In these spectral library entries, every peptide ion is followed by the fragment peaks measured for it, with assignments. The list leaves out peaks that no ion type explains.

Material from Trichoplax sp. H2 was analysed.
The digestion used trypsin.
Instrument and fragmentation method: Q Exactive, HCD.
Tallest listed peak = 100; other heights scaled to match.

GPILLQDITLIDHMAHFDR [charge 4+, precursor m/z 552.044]
155.081	100 (b2)
175.118	61 (y1)
183.149	26 (PI-CO internal)
187.143	60 (IT-CO internal)
199.180	72 (IL-CO internal)
201.122	22 (DI-CO internal)
211.143	8 (PI internal)
215.138	32 (IT internal)
225.097	8 (DH-CO internal)
227.174	30 (IL internal)
229.117	11 (DI internal)
240.169	27 (a3)
242.149	21 (LQ internal)
244.092	29 (QD internal)
250.154	9 (b3-H2O)
253.092	18 (DH internal)
268.164	58 (b3)
269.105	9 (HM internal)
290.145	10 (y2)
312.153	17 (DIT-H2O internal)
324.227	8 (PIL internal)
330.164	13 (DIT internal)
353.253	36 (a4)
357.175	28 (LQD internal)
366.176	17 (IDH internal)
381.248	39 (b4)
384.130	7 (DHM internal)
437.212	25 (y3)
443.248	9 (DITL internal)
457.206	59 (y7++)
466.337	16 (a5)
470.259	15 (LLQD internal)
494.331	24 (b5)
505.714	7 (y8-H2O++)
514.719	40 (y8++)
562.257	11 (y9-H2O++)
571.260	52 (y9++)
574.270	37 (y4)
627.802	41 (y10++)
645.307	55 (y5)
678.325	83 (y11++)
734.867	16 (y12++)
737.416	26 (b7)
776.347	50 (y6)
792.382	41 (y13++)
847.898	18 (y14-NH3++)
913.406	32 (y7)
1028.431	40 (y8)
1141.515	22 (y9)
1355.644	7 (y11)
Match probability: 99%